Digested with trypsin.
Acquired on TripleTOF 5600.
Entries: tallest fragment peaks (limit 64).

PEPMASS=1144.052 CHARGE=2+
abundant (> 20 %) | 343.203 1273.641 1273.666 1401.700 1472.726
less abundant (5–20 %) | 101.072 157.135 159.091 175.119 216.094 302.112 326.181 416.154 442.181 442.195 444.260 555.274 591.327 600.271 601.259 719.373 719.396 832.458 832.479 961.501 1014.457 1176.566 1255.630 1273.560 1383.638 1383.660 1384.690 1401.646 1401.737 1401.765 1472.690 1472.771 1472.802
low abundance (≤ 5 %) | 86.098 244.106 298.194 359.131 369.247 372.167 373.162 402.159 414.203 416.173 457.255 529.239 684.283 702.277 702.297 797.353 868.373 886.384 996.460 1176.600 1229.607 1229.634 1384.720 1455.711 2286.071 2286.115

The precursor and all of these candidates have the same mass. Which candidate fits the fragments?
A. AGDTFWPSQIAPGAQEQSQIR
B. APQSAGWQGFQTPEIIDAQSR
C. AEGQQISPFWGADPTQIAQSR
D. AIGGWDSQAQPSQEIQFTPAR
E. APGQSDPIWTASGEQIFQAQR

Answer: D, AIGGWDSQAQPSQEIQFTPAR.

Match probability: 99%
What each peak is:
175.119	y(1)
343.203	y(3)
444.260	y(4)
591.327	y(5)
719.373	y(6)
832.458	y(7)
961.501	y(8)
1176.600	y(10)
1273.666	y(11)
1401.700	y(12)
1472.771	y(13)
600.271	b(6)
886.384	b(9)
1014.457	b(10)
326.181	y(3)-NH3
1255.630	y(11)-H2O
1384.690	y(12)-NH3
1455.711	y(13)-NH3
797.353	b(8)-H2O
868.373	b(9)-H2O
996.460	b(10)-H2O
157.135	a(2)
244.106	internal-GW
302.112	internal-WD
359.131	internal-GWD
402.159	internal-DSQA
416.154	internal-GGWD
555.274	internal-PSQEI
86.098	imm(L/I)
159.091	imm(W)